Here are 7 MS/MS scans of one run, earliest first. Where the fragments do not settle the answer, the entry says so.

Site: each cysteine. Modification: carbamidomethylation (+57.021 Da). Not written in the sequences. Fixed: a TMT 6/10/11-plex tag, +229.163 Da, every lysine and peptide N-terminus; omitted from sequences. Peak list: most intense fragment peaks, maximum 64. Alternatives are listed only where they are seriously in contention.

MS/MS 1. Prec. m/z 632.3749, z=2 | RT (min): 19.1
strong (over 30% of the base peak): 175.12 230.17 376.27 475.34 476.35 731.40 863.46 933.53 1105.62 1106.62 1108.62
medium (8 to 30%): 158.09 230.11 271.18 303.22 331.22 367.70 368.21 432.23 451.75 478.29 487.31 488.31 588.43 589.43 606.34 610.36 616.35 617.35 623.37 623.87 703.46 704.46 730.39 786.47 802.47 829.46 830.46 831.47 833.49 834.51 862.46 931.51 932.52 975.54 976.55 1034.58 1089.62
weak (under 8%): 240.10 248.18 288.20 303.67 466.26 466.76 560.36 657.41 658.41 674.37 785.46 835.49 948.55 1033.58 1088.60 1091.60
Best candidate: TFQQQILR as its M+1 isotope
Estimated confidence: 99%
Mods: only the fixed ones | Species: Chaetomium thermophilum | Precursor neutral mass: 1262.735 Da (M+1 peak) | Order not fixed by the main ion series: none
Peaks accounted for: y1-NH3 = 158.09 | y1 = 175.12 | cleaved tag = 230.17 | y2-NH3 = 271.18 | y2 = 288.20 | a1 = 303.22 | b1 = 331.22 | b2 = 478.29 | b3 = 606.34 | y5 = 657.41 | y5 isotope = 658.41 | y6 = 785.46 | y6 isotope = 786.47 | b5 = 862.46 | b5 isotope = 863.46 | y7 = 932.52 | y7 isotope = 933.53 | b6 = 975.54 | b6 isotope = 976.55

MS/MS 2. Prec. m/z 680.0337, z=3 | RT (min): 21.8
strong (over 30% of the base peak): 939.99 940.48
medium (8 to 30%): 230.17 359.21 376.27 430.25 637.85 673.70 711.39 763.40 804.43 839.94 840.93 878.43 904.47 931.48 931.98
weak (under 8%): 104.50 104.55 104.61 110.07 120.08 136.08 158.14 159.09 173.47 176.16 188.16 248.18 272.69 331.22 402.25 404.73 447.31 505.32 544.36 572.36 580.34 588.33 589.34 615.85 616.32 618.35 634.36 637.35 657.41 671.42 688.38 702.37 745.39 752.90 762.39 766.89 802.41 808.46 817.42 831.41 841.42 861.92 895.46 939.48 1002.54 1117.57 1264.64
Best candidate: EAWWKDEEEK as its M+1 isotope
Estimated confidence: 99%
Mods: only the fixed ones | Species: Chaetomium thermophilum | Precursor neutral mass: 2037.079 Da (M+1 peak) | Order not fixed by the main ion series: none
Peaks accounted for: immonium W = 159.09 | cleaved tag = 230.17 | a1 = 331.22 | b1 = 359.21 | y1 = 376.27 | a2 = 402.25 | b2 = 430.25 | y2 = 505.32 | b5++ = 580.34 | a3 = 588.33 | b3 = 616.32 | y6++ = 618.35 | y3 = 634.36 | b6++ = 637.85 | p-H2O+++ = 673.70 | b7++ = 702.37 | y7++ = 711.39 | y4-H2O = 745.39 | y4 = 763.40 | b8++ = 766.89 | b4 = 802.41 | y8++ = 804.43 | b9++ = 831.41 | y9++ = 839.94 | y5 = 878.43

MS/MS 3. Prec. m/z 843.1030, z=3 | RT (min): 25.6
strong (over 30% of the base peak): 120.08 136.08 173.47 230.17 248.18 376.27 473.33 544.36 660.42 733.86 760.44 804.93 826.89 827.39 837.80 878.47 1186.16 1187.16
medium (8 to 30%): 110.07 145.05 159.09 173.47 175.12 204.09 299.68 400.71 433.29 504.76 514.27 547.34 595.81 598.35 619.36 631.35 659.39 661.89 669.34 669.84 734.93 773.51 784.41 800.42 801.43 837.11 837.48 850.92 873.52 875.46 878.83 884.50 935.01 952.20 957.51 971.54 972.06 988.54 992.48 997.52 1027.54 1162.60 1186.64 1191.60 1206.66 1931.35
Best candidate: RPDSDGVAYFEADITDAPK as its M+2 isotope
Estimated confidence: 99%
Mods: only the fixed ones | Species: Chaetomium thermophilum | Precursor neutral mass: 2526.287 Da (M+2 peak) | Order not fixed by the main ion series: R1-D3, S4-D5, G6-A8
Peaks accounted for: immonium F = 120.08 | immonium Y = 136.08 | cleaved tag = 230.17 | b3++ = 299.68 | y1 = 376.27 | b5++ = 400.71 | y2 = 473.33 | b8++ = 514.27 | y3 = 544.36 | b9++ = 595.81 | b3 = 598.35 | y4 = 659.39 | b10++ = 669.34 | b10++ isotope = 669.84 | b11++ = 733.86 | y5 = 760.44 | b5 = 800.42 | b5 isotope = 801.43 | b13++ = 826.89 | b13++ isotope = 827.39 | y6 = 873.52 | y7-NH3 = 971.54 | y7 = 988.54 | b8 = 1027.54

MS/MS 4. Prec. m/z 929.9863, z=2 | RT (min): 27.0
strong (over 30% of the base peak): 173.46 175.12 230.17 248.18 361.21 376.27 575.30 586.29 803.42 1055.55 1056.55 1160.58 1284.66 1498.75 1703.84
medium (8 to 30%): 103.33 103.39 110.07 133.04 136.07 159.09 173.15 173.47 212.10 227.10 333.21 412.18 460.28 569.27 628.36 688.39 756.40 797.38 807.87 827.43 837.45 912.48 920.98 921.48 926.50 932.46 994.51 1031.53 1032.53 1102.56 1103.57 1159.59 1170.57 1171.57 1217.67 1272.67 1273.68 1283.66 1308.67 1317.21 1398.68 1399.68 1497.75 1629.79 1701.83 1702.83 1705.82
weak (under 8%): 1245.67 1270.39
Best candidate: MVDLDEVAGIPANER as its M+1 isotope
Estimated confidence: 99%
Mods: only the fixed ones | Species: Chaetomium thermophilum | Precursor neutral mass: 1857.958 Da (M+1 peak) | Order not fixed by the main ion series: P11-E14
Peaks accounted for: y1 = 175.12 | cleaved tag = 230.17 | a1 = 333.21 | b1 = 361.21 | int(PANE) = 412.18 | b2 = 460.28 | y5-NH3 = 569.27 | b3 = 575.30 | y5 = 586.29 | b4 = 688.39 | y7 = 756.40 | b5 = 803.42 | y8 = 827.43 | y9 = 926.50 | b6 = 932.46 | b7 = 1031.53 | b7 isotope = 1032.53 | y10 = 1055.55 | y10 isotope = 1056.55 | b8 = 1102.56 | b8 isotope = 1103.57 | b9 = 1159.59 | b9 isotope = 1160.58 | y11 = 1170.57 | y11 isotope = 1171.57 | b10 = 1272.67 | y12 = 1283.66 | y12 isotope = 1284.66 | y13 = 1398.68 | y13 isotope = 1399.68 | y14 = 1497.75 | y14 isotope = 1498.75

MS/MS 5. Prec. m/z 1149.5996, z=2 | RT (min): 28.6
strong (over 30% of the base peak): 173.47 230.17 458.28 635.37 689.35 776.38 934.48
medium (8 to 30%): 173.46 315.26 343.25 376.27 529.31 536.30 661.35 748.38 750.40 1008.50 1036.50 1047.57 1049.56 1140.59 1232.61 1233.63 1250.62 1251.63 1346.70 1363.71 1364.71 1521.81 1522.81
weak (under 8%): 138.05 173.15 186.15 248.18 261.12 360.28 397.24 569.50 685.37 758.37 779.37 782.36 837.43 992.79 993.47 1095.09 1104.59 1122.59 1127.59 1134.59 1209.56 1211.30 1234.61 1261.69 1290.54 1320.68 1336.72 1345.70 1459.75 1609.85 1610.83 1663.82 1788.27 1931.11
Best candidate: LDACSPYLTLPSDVCK as its M+1 isotope
Estimated confidence: 99%
Mods: only the fixed ones | Species: Chaetomium thermophilum | Precursor neutral mass: 2297.185 Da (M+1 peak) | Order not fixed by the main ion series: P6-Y7, L8-T9
Peaks accounted for: cleaved tag = 230.17 | int(PY) = 261.12 | a1 = 315.26 | b1 = 343.25 | y1 = 376.27 | b2 = 458.28 | b3 = 529.31 | y2 = 536.30 | y3 = 635.37 | a4 = 661.35 | b4 = 689.35 | a5 = 748.38 | y4 = 750.40 | b5-H2O = 758.37 | b5 = 776.38 | y5 = 837.43 | y6 = 934.48 | a7 = 1008.50 | b7 = 1036.50 | y7 = 1047.57 | b9-H2O = 1232.61 | b9 = 1250.62 | b9 isotope = 1251.63 | y9 = 1261.69 | b10-H2O = 1345.70 | b10-H2O isotope = 1346.70 | b10 = 1363.71 | b10 isotope = 1364.71 | y11 = 1521.81 | y11 isotope = 1522.81

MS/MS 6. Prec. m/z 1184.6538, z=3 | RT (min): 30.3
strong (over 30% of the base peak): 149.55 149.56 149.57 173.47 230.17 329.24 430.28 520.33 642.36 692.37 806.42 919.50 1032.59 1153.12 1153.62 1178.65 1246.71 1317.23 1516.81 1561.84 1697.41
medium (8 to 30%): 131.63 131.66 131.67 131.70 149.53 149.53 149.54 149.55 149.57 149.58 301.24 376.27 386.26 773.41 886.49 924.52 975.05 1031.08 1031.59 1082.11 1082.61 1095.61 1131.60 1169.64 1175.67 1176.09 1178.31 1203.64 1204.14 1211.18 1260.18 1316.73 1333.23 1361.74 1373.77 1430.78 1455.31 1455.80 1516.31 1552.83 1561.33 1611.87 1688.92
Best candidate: VTPDMLGSTGSITITKEDTIILNGDGSK as its M+1 isotope
Estimated confidence: 99%
Mods: only the fixed ones | Species: Chaetomium thermophilum | Precursor neutral mass: 3550.940 Da (M+1 peak) | Order not fixed by the main ion series: P3-D4, G7-T9, G10-I12, G24-D25, G26-S27
Peaks accounted for: cleaved tag = 230.17 | a1 = 301.24 | b1 = 329.24 | y1 = 376.27 | b2 = 430.28 | y3 = 520.33 | b4 = 642.36 | y5 = 692.37 | b5 = 773.41 | y6 = 806.42 | b6 = 886.49 | y7 = 919.50 | y13++ = 924.52 | y14++ = 975.05 | b16++ = 1031.08 | y15++ = 1031.59 | y8 = 1032.59 | y16++ = 1082.11 | y16++ isotope = 1082.61 | b17++ = 1095.61 | b9 = 1131.60 | b18++ = 1153.12 | b18++ isotope = 1153.62 | p-H2O+++ = 1178.31 | p-NH3+++ = 1178.65 | b19++ = 1203.64 | b19++ isotope = 1204.14 | y10 = 1246.71 | b20++ = 1260.18 | b21++ = 1316.73 | b21++ isotope = 1317.23 | y22++ = 1333.23 | y11 = 1361.74 | y24++ = 1455.31 | y24++ isotope = 1455.80 | b25++ = 1516.31 | b25++ isotope = 1516.81 | y26-NH3++ = 1552.83 | y26++ = 1561.33 | y26++ isotope = 1561.84 | y27++ = 1611.87

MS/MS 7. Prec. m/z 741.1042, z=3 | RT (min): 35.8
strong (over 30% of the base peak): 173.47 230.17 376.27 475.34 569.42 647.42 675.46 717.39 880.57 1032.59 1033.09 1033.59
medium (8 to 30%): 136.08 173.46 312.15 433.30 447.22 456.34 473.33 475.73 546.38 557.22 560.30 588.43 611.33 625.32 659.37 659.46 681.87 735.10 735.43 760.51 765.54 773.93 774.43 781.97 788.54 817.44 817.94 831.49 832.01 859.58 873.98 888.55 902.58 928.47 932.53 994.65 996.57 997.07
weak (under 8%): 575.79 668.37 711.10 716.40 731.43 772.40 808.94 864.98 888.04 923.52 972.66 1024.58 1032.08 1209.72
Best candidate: unidentified
Precursor neutral mass: 2220.291 Da

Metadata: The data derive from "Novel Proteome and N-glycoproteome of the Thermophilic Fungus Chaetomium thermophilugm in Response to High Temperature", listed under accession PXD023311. Species sampled: Thermochaetoides thermophila. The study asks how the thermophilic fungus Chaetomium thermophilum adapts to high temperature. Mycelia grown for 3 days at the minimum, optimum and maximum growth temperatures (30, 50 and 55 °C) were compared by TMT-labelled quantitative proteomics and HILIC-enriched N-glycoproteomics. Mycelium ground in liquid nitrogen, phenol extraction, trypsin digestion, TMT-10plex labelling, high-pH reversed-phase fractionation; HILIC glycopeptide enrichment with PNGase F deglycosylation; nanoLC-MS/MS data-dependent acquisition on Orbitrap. Conditions of this sample: strain: CGMCC 3.17990; material: mycelium; medium: CCM medium; time: 3 days growth; temperature: 30, 50 and 55 °C mixed in one TMT set; fraction: 7. Digested with trypsin. Mass spectrometer: Q Exactive Plus. Fragmentation method: HCD.